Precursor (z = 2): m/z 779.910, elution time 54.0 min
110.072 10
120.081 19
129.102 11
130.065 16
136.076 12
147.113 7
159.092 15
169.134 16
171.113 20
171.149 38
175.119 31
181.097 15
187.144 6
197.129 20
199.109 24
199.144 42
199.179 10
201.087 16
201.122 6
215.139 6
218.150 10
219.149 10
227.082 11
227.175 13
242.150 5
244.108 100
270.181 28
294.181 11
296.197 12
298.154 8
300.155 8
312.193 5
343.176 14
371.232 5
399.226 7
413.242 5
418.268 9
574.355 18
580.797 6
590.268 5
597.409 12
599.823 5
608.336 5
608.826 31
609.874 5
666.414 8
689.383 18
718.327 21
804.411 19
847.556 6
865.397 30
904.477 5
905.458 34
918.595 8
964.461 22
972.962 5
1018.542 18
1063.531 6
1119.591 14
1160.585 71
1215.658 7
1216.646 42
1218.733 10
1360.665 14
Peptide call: VVAEPVVFGAWNDR
Confidence: 0.90
Mods: none | Elemental formula: C72H107N19O20 | Monoisotopic mass: 1557.7940 Da | Cleavages seen: 9 of 13 | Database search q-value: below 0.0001 | Source protein: Superoxide dismutase (FRAAL6501, Q0RBR0) | Organism: Frankia alni | Neutral mass: 1557.805 Da | Stretches of unproven order: G9-A10, W11-D13
Assigned peaks: 175.12 [y1+]; 590.27 [y4+]; 718.33 [y6+]; 865.40 [y7+]; 964.46 [y8+]; 1063.53 [y9+]; 1160.59 [y10+]; 580.80 [y10++]; 1360.67 [y12+]; 199.14 [b2+]; 270.18 [b3+]; 399.23 [b4+]; 171.15 [a2+]; 371.23 [a4+]; 296.20 [int PVV]; 300.16 [int VAE]; 120.08 [imm. F]; 159.09 [imm. W]

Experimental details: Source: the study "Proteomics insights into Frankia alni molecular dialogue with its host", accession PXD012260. Sample source (organism): Frankia alni ACN14a. Conditions of this sample: strain: ACN14a. Proteins were cut into peptides with trypsin. Which instrument? Q Exactive.